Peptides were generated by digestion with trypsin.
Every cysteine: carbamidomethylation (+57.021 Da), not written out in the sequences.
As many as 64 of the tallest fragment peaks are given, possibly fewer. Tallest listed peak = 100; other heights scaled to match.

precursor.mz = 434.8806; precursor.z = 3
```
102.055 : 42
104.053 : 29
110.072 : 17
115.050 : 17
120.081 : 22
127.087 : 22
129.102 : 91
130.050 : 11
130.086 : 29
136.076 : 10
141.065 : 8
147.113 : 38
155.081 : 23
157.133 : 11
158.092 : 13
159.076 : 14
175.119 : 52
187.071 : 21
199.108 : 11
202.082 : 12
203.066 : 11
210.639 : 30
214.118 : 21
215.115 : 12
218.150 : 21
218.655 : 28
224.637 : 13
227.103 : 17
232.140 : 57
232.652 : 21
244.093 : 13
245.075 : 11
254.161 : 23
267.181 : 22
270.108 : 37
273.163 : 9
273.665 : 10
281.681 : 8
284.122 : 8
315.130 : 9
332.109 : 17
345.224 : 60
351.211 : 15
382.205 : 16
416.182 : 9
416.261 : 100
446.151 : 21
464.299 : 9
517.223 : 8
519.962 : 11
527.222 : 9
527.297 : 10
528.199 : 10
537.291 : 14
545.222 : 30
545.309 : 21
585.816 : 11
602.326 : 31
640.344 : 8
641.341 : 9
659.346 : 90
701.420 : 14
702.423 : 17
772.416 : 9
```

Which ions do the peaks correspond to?
175.119 = y1; 232.140 = y2; 345.224 = y3; 416.261 = y4; 545.309 = y5; 602.326 = y6; 659.346 = y7; 214.118 = b2; 416.182 = b4; 545.222 = b5; 158.092 = y1-NH3; 215.115 = y2-NH3; 527.297 = y5-H2O; 641.341 = y7-H2O; 284.122 = b3-NH3; 517.223 = a5; 244.093 = internal GGE; 315.130 = internal GGEA; 332.109 = internal SDE; 446.151 = internal NSDE; 102.055 = E immonium

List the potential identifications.
  VNSDEVGGEALGR | very high

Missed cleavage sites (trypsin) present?
None were missed.